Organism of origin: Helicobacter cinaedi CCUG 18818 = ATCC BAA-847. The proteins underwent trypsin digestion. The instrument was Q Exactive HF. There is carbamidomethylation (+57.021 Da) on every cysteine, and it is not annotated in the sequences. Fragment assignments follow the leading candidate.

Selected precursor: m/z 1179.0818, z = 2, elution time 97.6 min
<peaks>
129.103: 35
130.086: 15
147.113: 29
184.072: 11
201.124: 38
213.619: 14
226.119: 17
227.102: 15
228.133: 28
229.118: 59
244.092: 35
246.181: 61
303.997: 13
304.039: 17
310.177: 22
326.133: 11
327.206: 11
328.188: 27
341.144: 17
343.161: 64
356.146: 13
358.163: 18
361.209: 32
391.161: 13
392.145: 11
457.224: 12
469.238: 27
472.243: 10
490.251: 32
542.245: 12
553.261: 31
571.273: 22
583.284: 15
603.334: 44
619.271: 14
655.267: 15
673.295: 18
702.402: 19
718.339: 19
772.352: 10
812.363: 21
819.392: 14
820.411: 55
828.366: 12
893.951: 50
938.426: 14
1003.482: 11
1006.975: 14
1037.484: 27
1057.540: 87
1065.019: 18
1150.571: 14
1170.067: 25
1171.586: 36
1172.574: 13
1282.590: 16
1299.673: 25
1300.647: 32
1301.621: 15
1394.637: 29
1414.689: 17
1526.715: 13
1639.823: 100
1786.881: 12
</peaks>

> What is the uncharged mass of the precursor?
Using (m/z − 1.00728) × 2, the mass is 2356.149 Da.

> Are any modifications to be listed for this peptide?
No, there is none to report.

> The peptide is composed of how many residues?
20 residues.

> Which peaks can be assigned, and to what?
147.113,y_1 +K
246.181,y_2 +V
361.209,y_3 +D
490.251,y_4 +E
603.334,y_5 +L
702.402,y_6 +V
1057.540,y_9 +PEE
1171.586,y_10 +N
1299.673,y_11 +K
1414.689,y_12 +D
1639.823,y_14 +PQ
820.411,y_14^2
1786.881,y_15 +F
893.951,y_15^2
1065.019,y_18^2 +VQD
229.118,b_2 +EV
328.188,b_3 +V
571.273,b_5 +QD
718.339,b_6 +F
1526.715,b_13
828.366,b_14^2 +E
129.103,y_1-18
130.086,y_1-17
472.243,y_4-18
1006.975,y_17-17^2
310.177,b_3-18
553.261,b_5-18
1282.590,b_11-18
201.124,a_2
1170.067,precursor-18^2
226.119,int PQ
227.102,int PE
228.133,int VQ
244.092,int QD
341.144,int PQD
343.161,int VQD
356.146,int PEE
358.163,int EEV
391.161,int QDF
469.238,int PQDK
583.284,int PQDKN

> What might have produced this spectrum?
EVVQDFPQDKNPEEVLEDVK (prob. 99%)

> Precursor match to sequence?
Calculation gives m/z 1179.0790, hence an error of +2.4 ppm.

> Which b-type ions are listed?
b2, b3, b5, b6, b13 and b14.

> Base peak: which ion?
m/z 1639.823 is assigned as y_14, that is, the last 14 residues (PQDKNPEEVLEDVK), charge 1+.